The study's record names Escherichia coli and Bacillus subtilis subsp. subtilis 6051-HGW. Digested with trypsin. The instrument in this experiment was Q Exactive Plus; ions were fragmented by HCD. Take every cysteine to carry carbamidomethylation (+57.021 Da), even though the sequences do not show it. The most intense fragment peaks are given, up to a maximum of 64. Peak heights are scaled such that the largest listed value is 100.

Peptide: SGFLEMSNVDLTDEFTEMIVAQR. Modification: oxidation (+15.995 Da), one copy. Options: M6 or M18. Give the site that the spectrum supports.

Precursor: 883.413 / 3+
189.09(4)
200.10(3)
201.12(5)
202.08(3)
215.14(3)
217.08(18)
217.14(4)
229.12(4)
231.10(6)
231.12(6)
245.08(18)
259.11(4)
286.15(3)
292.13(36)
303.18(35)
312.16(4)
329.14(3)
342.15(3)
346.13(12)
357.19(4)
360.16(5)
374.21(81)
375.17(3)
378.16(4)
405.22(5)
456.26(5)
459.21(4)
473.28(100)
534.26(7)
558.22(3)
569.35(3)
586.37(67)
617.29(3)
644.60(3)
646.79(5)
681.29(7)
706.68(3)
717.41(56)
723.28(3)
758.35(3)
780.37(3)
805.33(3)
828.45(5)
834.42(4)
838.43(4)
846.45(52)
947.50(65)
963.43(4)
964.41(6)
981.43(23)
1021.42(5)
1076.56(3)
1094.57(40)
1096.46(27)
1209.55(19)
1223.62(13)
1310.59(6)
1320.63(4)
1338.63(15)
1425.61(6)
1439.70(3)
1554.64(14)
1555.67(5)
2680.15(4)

M6, not M18, is consistent with y6 at 717.41, y7 at 846.45 and y8 at 947.50. Answer: M6 (SGFLEM[Oxidation]SNVDLTDEFTEMIVAQR).

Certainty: 0.99
Fragment ions: 303.18: y2 | 374.21: y3 | 473.28: y4 | 586.37: y5 | 717.41: y6 | 846.45: y7 | 947.50: y8 | 1094.57: y9 | 1223.62: y10 | 1338.63: y11 | 1439.70: y12 | 292.13: b3 | 405.22: b4 | 534.26: b5 | 681.29: b6 | 981.43: b9 | 1096.46: b10 | 1209.55: b11 | 1310.59: b12 | 1425.61: b13 | 1554.64: b14 | 286.15: y2-NH3 | 357.19: y3-NH3 | 456.26: y4-NH3 | 569.35: y5-NH3 | 828.45: y7-H2O | 1076.56: y9-H2O | 1320.63: y11-H2O | 617.29: b6-CH4SO | 963.43: b9-H2O | 964.41: b9-NH3 | 189.09: TD-CO internal | 200.10: AQ internal | 201.12: DL-CO internal | 202.08: SN internal | 215.14: LT internal | 217.08: TD internal | 229.12: DL internal | 231.10: TE internal | 245.08: DE internal | 329.14: NVD internal | 346.13: TDE internal | 360.16: EFT-H2O internal | 378.16: EFT internal | 459.21: LTDE internal